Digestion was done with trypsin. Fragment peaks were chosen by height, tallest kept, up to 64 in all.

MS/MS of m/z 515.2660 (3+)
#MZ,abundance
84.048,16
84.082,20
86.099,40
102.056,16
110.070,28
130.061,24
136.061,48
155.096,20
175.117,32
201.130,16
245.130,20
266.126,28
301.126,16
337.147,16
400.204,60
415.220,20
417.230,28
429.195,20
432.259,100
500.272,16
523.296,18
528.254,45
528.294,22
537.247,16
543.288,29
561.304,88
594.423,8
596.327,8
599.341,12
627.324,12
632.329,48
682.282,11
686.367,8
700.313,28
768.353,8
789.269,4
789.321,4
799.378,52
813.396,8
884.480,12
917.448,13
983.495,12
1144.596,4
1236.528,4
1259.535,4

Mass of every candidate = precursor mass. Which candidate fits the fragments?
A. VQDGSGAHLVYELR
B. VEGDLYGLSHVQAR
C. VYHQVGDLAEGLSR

C, sequence VYHQVGDLAEGLSR. In terms of matched b and y ions, the counts are 3 for A, 1 for B and 11 for C.

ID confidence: firm, 99%
Assigned peaks:
L/I immonium	86.099
E immonium	102.056
H immonium	110.070
y1	175.117
b2-H2O	245.130
int HQ	266.126
int YH	301.126
b3	400.204
y4-NH3	415.220
int YHQ	429.195
y4	432.259
y10-NH3²⁺	500.272
b4	528.254
y5-H2O	543.288
y5	561.304
b5	627.324
y6	632.329
b7	799.378
y9	917.448
b9	983.495
y11	1144.596